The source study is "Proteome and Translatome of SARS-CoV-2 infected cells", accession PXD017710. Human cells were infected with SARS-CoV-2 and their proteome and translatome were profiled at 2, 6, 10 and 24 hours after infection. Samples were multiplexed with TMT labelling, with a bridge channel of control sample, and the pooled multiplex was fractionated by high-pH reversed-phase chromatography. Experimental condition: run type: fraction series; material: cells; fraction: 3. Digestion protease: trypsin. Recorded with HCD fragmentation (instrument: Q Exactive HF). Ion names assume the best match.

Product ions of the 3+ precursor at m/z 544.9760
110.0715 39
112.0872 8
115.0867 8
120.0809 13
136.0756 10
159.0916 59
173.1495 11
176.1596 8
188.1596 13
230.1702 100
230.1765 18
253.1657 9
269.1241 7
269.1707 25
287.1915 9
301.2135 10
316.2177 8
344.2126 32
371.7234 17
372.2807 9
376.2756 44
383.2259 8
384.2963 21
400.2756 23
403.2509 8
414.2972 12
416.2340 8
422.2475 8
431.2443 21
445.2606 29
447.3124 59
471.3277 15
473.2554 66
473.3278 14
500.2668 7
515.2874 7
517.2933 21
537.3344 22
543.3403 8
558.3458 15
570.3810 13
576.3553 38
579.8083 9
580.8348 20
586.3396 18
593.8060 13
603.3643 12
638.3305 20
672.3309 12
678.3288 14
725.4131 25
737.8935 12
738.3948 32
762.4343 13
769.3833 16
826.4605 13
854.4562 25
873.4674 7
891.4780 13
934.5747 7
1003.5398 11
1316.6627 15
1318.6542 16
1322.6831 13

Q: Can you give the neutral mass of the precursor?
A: Computed: 1631.906 Da. Method: (m/z − 1.00728) × 3.

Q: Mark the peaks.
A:
y1 +K(tmt): 376.2756
y2 +A: 447.3124
y3 +E: 576.3553
y4 +W: 762.4343
y5 +E: 891.4780
y7²⁺ +IR: 580.8348
b1 +(tmt)-N: 344.2126
b2 +E: 473.2554
b3 +I: 586.3396
b4²⁺ +R: 371.7234
b7²⁺ +EWE: 593.8060
y5-H2O: 873.4674
y6-H2O²⁺: 515.2874
b4-NH3: 725.4131
b5-NH3: 854.4562
a1: 316.2177
a2: 445.2606
a3: 558.3458
Imm-R-NH3: 112.0872
Imm-W: 159.0916
cleaved tag: 230.1702

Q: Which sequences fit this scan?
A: (tmt)-NEIREWEAK(tmt) [confident]

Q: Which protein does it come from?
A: Sorting nexin-2 (SNX2, O60749), residues 448 to 456.

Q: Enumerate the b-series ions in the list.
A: b1, b2, b3, b4 and b7.